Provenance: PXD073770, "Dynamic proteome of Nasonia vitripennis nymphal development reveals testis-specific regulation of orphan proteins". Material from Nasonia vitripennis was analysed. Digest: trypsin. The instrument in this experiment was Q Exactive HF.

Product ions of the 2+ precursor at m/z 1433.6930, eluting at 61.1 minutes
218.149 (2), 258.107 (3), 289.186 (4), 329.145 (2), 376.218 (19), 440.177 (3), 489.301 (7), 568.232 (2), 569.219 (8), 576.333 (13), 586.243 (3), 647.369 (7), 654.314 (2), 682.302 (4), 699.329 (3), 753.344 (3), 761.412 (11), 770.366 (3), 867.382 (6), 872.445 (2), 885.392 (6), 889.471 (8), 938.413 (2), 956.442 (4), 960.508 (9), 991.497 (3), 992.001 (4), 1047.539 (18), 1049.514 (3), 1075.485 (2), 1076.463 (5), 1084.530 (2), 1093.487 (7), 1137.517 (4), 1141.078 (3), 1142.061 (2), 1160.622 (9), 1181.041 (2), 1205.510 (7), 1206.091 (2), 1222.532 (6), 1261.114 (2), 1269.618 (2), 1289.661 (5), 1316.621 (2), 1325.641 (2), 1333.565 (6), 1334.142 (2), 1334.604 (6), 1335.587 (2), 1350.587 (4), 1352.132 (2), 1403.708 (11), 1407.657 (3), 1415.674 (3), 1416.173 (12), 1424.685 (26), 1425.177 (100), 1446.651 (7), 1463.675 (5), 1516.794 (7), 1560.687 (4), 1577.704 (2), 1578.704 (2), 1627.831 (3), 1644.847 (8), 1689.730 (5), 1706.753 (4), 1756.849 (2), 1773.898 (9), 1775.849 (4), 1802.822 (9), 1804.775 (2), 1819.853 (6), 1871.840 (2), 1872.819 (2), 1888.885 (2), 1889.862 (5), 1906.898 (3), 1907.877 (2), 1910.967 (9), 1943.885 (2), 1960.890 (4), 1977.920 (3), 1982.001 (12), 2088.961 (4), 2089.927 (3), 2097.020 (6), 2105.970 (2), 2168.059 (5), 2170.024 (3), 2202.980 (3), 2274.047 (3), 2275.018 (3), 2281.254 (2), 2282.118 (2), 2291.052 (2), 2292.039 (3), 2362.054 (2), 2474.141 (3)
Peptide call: QAEQELADAHEQLNELSAQNASISAAK
Conf.: confident
Other candidates: none close
Modifications: none; Molecular formula: C118H192N36O47; Calculated monoisotopic mass: 2865.3741 Da; Backbone bonds with an ion: 23 of 26; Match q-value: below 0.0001; Neutral mass: 2865.371 Da
Marked peaks: precursor-NH3++ at 1425.177; precursor-H2O++ at 1424.685; y4 at 376.218; y11 at 1047.539; y6 at 576.333; y19 at 1982.001; y14 at 1403.708; y8 at 761.412; y17 at 1773.898; y10 at 960.508; y12 at 1160.622; y18 at 1910.967; b16-NH3 at 1802.822; y9 at 889.471; b5-NH3 at 569.219; y16 at 1644.847; y15 at 1516.794; y7 at 647.369; b11-NH3 at 1205.510; b10 at 1093.487; b13-NH3 at 1446.651; y5 at 489.301; b8 at 885.392; y20 at 2097.020; b16 at 1819.853; b11 at 1222.532; b12-NH3 at 1333.565; b8-H2O at 867.382; b15-NH3 at 1689.730; y13 at 1289.661; b10-NH3 at 1076.463; b17-NH3 at 1889.862; b13 at 1463.675; y21 at 2168.059; b14-NH3 at 1560.687; b6-NH3 at 682.302; b12 at 1350.587; y19++ M+1 at 992.001; b21-NH3++ at 1137.517; b15 at 1706.753; b18-NH3 at 1960.890; y3 at 289.186; b19-NH3 at 2088.961; b7-NH3 at 753.344; b6 at 699.329; b23-NH3 at 2474.141; b5 at 586.243; y19++ at 991.497; b18 at 1977.920; y22++ at 1141.078; b4-NH3 at 440.177; b21 M+1 at 2292.039; b7 at 770.366; y16-NH3 at 1627.831; b20-NH3 at 2202.980; internal EQ at 258.107; y2 at 218.149; y25++ at 1334.142; y24++ at 1269.618; b14 M+1 at 1578.704; y9-NH3 at 872.445; b19 at 2105.970; y21++ at 1084.530; b14 at 1577.704; b10-H2O at 1075.485; b26-NH3++ at 1352.132; b9-H2O at 938.413; b5-H2O at 568.232; y24-NH3++ at 1261.114; b22-NH3++ at 1181.041; b3 at 329.145; y17-NH3 at 1756.849; b21 at 2291.052; y25-NH3++ at 1325.641